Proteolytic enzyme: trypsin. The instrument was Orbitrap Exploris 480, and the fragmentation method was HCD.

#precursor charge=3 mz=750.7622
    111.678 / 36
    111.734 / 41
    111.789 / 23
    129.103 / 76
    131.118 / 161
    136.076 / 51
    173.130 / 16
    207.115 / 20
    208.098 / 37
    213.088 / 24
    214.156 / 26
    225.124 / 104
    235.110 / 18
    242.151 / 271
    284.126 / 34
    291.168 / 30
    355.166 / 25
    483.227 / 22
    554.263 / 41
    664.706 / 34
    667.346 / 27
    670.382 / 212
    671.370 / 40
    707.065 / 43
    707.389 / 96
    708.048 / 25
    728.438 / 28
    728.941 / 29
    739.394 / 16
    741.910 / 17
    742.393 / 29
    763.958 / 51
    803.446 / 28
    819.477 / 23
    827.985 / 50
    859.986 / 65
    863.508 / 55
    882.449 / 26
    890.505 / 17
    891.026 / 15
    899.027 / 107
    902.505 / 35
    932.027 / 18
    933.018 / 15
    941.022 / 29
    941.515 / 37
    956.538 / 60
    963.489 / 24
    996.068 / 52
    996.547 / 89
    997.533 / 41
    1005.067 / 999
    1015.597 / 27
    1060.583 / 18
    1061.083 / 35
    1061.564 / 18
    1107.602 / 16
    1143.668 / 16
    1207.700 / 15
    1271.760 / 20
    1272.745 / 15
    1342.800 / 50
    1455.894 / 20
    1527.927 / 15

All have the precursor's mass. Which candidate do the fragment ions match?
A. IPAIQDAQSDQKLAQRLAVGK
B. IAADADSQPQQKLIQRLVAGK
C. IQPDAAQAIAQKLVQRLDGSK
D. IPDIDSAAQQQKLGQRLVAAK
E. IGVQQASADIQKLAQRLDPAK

IQPDAAQAIAQKLVQRLDGSK (C).

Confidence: 99%
What each peak is: 129.103 -> y1-H2O, 213.088 -> PD internal, 214.156 -> a2, 225.124 -> b2-NH3, 242.151 -> b2, 284.126 -> PDA internal, 291.168 -> y3, 355.166 -> PDAA internal, 554.263 -> PDAAQA internal, 670.382 -> y19(3+), 728.438 -> y13(2+), 728.941 -> y13(2+)+i, 763.958 -> y14(2+), 803.446 -> y7, 819.477 -> y15-NH3(2+), 827.985 -> y15(2+), 863.508 -> y16(2+), 890.505 -> y17-NH3(2+), 899.027 -> y17(2+), 902.505 -> y8, 956.538 -> y18(2+), 996.068 -> y19-H2O(2+), 996.547 -> y19-NH3(2+), 1005.067 -> y19(2+), 1015.597 -> y9, 1060.583 -> y20-NH3(2+), 1061.083 -> y20-NH3(2+)+i, 1271.760 -> y11, 1342.800 -> y12